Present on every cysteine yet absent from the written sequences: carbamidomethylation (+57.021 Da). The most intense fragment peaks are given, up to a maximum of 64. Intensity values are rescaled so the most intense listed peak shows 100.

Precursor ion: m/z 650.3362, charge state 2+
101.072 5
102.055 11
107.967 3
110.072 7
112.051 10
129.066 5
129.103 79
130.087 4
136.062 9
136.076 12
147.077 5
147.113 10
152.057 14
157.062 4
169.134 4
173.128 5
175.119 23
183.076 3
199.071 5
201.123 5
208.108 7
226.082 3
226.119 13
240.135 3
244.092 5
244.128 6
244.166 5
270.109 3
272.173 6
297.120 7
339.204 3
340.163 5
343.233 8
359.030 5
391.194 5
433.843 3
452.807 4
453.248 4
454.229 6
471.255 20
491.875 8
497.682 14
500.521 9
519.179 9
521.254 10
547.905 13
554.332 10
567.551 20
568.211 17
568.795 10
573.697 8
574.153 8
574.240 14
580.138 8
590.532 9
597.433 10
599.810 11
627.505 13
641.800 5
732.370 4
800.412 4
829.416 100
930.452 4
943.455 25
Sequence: LDKNPNQVSER
Conf.: confident, 99%
PTMs: none; Formula: C53H90N18O20; Theoretical neutral mass: 1298.6579 Da; Precursor mass error: -0.0 ppm; Explained intensity: 31%; Bond coverage: 5 of 10; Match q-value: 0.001; Protein match: CASP8-associated protein 2 (CASP8AP2, Q9UKL3); Organism: Homo sapiens; Measured neutral mass: 1298.658 Da; Order not fixed by the main ion series: L1-K3, N6-V8, S9-E10
Interpreted peaks: 101.072 immonium Q; 102.055 immonium E; 175.119 y1; 201.123 a2; 339.204 b3-18; 340.163 int. PNQ; 391.194 y3; 453.248 b4-18; 454.229 b4-17; 471.255 b4; 732.370 y6; 829.416 y7; 943.455 y8

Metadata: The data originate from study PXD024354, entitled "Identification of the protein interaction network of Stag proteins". Species of origin: Homo sapiens. Sample details: strain: HCT116 RAD21-mAID-mClover OsTIR1; material: chromatin-bound protein immunoprecipitate. The proteins were cleaved with trypsin. The instrument was Q Exactive. The peak lists were processed by MaxQuant, which moves fragments of known charge to their 1+ m/z.